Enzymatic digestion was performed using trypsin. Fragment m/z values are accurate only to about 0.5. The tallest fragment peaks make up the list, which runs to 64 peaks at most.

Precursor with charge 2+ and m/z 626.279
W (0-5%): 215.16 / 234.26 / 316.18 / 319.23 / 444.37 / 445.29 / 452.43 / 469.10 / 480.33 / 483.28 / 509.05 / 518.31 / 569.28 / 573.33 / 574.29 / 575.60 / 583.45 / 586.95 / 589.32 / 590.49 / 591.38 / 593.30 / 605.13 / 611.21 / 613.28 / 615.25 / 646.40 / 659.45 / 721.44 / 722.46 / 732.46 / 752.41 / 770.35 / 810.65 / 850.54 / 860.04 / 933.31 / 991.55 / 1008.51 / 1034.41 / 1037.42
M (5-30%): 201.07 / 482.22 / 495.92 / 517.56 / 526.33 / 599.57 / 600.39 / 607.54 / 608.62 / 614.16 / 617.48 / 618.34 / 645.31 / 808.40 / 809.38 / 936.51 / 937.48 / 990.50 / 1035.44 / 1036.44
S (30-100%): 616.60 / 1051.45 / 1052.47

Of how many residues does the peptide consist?
The peptide has 10 residues.

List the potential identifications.
TVDQYYYGDK
Match confidence: confident, 99%

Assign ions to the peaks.
mz,ion
201.07,b2
316.18,b3
319.23,y3
444.37,b4
482.22,y4
483.28,y4 iso1
526.33,y8^2+
589.32,b5-H2O
645.31,y5
646.40,y5 iso1
752.41,b6-H2O
770.35,b6
808.40,y6
809.38,y6 iso1
936.51,y7
937.48,y7 iso1
990.50,b8
991.55,b8 iso1
1034.41,y8-NH3
1051.45,y8
1052.47,y8 iso1